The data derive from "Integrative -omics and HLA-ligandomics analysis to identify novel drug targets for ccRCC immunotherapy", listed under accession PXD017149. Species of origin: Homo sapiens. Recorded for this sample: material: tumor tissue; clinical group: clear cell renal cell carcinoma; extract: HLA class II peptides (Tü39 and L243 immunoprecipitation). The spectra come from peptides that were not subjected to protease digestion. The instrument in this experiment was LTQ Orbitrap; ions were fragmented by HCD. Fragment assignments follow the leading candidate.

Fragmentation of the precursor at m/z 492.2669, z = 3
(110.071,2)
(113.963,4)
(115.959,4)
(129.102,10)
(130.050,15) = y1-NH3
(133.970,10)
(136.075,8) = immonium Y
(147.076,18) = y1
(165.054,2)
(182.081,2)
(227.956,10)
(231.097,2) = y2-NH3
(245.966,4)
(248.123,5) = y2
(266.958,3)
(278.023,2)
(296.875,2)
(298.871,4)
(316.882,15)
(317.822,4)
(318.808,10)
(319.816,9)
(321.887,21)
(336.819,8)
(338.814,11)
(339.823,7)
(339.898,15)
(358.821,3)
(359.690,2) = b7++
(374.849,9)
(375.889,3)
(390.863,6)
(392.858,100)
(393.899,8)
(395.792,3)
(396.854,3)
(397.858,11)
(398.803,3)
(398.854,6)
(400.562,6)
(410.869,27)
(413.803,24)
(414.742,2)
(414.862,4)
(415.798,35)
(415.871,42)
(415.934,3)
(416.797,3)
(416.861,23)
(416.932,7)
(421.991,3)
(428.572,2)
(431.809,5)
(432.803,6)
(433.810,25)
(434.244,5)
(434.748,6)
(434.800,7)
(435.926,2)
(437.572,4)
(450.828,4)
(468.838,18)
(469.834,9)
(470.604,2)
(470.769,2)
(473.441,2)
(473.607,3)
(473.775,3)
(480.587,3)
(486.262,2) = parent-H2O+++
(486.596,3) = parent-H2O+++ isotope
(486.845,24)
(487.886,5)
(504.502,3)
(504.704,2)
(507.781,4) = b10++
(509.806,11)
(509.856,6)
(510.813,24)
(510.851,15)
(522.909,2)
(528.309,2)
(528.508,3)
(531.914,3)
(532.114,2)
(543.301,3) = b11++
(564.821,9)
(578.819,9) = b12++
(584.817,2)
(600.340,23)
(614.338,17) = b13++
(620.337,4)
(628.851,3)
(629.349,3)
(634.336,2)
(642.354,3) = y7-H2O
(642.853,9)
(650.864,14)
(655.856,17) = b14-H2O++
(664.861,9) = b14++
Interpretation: GGGYRARPAKAAATQ
Conf.: 90%
Elemental formula: C62H103N23O19; Calculated monoisotopic mass: 1473.7801 Da; Error: -0.8 ppm; Share of listed intensity explained: 13%; Backbone bonds with an ion: 6 of 14; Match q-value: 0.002; From protein: Fibrinogen beta chain (FGB, P02675); Location: 68-82; Taxon: Homo sapiens; Observed mass: 1473.779 Da; Residues the ladder does not order: G1-R7, P8-K10